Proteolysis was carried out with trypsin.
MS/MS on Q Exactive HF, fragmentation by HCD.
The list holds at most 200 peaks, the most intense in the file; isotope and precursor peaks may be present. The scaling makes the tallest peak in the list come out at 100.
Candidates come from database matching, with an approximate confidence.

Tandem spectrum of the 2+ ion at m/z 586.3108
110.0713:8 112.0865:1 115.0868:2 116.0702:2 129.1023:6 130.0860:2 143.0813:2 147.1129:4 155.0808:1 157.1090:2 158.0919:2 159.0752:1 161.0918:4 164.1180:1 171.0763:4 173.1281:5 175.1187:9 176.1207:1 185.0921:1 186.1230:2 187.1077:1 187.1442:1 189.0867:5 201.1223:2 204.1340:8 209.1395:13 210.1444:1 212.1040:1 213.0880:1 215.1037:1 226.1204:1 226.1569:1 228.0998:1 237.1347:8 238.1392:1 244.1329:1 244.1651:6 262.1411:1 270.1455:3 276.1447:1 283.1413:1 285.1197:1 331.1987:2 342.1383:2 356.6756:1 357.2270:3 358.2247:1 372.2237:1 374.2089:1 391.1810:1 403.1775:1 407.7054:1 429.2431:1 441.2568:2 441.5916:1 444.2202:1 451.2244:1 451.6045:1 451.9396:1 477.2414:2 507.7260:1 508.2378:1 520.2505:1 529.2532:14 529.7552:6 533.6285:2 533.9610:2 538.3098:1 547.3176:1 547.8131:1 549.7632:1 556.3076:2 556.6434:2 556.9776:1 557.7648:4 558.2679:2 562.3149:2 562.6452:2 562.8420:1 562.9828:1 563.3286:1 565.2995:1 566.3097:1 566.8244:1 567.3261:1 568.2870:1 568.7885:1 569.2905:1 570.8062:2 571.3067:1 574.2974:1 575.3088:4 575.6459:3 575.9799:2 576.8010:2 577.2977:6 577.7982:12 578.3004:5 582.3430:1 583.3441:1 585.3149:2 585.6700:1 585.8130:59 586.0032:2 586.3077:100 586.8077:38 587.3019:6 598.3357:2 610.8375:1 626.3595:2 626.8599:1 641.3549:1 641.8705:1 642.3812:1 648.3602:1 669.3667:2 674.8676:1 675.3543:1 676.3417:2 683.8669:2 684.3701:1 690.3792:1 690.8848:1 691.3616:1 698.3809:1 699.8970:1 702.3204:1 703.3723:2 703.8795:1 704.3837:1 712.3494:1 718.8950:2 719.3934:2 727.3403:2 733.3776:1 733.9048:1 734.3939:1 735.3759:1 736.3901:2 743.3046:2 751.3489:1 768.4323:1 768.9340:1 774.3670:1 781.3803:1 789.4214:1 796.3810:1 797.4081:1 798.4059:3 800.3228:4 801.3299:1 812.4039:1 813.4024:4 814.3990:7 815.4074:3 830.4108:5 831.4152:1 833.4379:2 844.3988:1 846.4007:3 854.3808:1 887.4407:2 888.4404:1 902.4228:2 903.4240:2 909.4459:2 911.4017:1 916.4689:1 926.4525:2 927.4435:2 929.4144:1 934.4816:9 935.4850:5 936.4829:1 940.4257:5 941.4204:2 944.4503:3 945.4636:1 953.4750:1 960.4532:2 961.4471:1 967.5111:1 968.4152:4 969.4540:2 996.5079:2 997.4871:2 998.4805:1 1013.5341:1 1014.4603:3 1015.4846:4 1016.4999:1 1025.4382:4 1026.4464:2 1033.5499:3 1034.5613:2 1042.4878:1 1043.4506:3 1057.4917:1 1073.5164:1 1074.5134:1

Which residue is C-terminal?
Arginine, R.

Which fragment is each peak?
ion	m/z
imm(R-NH3)	112.0865
y1-H2O	157.1090
y1-NH3	158.0919
y1	175.1187
y1 13C	176.1207
y3	374.2089
y5	574.2974
p-H2O 2+	577.2977
p-NH3 2+	577.7982
p-NH3 2+ 13C	578.3004
p 2+	586.3077
p 2+ 13C	586.8077
b5	598.3357
b6	669.3667
y7	774.3670
b7-NH3	781.3803
b7	798.4059
y8	902.4228
y8 13C	903.4240
b8-NH3	909.4459
b8	926.4525
b9	997.4871

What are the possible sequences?
RLQAEAEQAR, 0.99

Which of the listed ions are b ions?
b5, b6, b7, b8 and b9.

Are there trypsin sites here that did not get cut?
Yes: after R1 (1 in all).

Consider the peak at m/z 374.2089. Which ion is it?
m/z 374.2089 is identified as y3, representing the last 3 residues (QAR), charge 1+.